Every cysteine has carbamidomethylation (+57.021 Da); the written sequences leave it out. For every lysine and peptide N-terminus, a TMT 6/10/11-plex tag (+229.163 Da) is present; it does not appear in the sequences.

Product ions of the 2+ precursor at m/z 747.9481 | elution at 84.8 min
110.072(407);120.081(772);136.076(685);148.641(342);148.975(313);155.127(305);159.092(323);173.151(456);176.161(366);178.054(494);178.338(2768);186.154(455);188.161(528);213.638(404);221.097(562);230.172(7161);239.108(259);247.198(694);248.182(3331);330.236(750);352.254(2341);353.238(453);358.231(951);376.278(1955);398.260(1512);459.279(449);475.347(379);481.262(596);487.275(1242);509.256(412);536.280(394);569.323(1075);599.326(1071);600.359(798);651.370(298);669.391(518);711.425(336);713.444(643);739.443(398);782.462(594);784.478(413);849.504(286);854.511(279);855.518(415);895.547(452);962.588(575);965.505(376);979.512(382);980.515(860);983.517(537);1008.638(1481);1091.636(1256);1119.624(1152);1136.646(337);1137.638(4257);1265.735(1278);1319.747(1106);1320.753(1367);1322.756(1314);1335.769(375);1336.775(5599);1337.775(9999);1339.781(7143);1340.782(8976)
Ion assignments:
- whole tag, 230.17
- y1, 376.28
- y7, 1008.64
- a8, 1091.64
- b2, 487.28
- b8, 1119.62
- b1, 358.23
- b3, 600.36
- a1, 330.24
- b4, 713.44
- y5, 782.46
- y6, 895.55
- a2, 459.28
- b6, 855.52
- b5, 784.48
- p-NH3++, 739.44
- y4, 711.43
Candidate: QEILAALEK with a sodium ion in place of a proton (+21.982 Da); the site is not settled - 40%
Precursor neutral mass: 1493.882 Da

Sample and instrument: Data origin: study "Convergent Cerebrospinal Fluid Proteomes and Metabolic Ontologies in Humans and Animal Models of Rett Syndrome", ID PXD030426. Species in the dataset: Homo sapiens and Rattus norvegicus. The protein sample was treated with trypsin for digestion. MS instrument: Orbitrap Fusion Lumos | fragmentation: HCD.